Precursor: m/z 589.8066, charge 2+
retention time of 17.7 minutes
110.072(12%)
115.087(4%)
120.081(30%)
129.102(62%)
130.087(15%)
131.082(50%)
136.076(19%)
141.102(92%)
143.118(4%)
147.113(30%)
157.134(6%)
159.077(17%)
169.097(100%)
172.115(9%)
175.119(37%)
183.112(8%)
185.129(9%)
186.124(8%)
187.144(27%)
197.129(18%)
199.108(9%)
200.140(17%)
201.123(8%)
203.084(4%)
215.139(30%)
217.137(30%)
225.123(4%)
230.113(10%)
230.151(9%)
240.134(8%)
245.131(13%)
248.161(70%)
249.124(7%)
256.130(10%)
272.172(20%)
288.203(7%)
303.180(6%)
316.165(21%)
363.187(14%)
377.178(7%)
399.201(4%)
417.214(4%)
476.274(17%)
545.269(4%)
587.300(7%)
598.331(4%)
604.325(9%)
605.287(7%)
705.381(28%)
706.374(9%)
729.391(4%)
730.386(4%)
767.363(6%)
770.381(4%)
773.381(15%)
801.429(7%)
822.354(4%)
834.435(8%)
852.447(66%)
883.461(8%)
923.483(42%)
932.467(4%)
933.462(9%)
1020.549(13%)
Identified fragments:
ion	m/z
y1	147.113
y2	248.161
y3	363.187
y4	476.274
y5	604.325
y6	705.381
y7	852.447
y8	923.483
y9	1020.549
b2	159.077
b3	256.130
y1-H2O	129.102
y1-NH3	130.087
y2-H2O	230.151
y5-NH3	587.300
y7-H2O	834.435
a2	131.082
APA internal	240.134
PAF internal	316.165
PAFT internal	417.214
PAFTQ internal	545.269
immonium F	120.081
Proposed peptides:
  SAPAFTQLDTK [0.99]
Elemental formula: C52H83N13O18; Monoisotopic mass: 1177.5979 Da; Mass error: +0.6 ppm; Intensity explained: 46%; Bond coverage: 9 of 10; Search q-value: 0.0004; Measured neutral mass: 1177.599 Da

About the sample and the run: Cleaved with trypsin. Measured on Q Exactive.